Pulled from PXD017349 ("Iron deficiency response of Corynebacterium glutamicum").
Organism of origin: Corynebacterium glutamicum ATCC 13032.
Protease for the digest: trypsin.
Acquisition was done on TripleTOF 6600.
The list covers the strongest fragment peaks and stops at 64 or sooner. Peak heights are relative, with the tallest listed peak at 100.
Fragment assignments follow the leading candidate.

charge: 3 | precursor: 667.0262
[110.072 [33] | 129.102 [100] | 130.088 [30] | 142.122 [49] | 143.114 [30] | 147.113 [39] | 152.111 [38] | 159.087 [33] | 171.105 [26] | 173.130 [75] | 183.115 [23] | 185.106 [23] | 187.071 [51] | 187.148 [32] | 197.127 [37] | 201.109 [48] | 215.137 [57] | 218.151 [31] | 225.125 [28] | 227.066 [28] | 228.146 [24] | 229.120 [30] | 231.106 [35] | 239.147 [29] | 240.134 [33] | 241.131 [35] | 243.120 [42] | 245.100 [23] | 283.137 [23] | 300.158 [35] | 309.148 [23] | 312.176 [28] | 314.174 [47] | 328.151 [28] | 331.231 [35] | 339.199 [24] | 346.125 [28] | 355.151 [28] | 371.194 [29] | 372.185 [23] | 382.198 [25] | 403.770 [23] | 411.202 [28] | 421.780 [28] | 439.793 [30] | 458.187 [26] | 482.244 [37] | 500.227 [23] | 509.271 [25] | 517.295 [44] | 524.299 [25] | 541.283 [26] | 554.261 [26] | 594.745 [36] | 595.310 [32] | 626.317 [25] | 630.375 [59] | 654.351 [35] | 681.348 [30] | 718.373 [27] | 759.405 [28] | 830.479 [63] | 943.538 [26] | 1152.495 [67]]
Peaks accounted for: 147.113 is y1, 218.151 is y2, 331.231 is y3, 517.295 is y5, 630.375 is y6, 759.405 is y7, 943.538 is y9, 215.137 is b2, 129.102 is y1-18, 130.088 is y1-17, 197.127 is b2-18
ID: LTEDQKVGNALAELGELAK
Estimated confidence: 0.90
Molecular formula: C86H147N23O31
Theoretical neutral mass: 1998.0633 Da
Mass error: -3.3 ppm
Intensity explained: 22%
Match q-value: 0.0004
Species: Corynebacterium glutamicum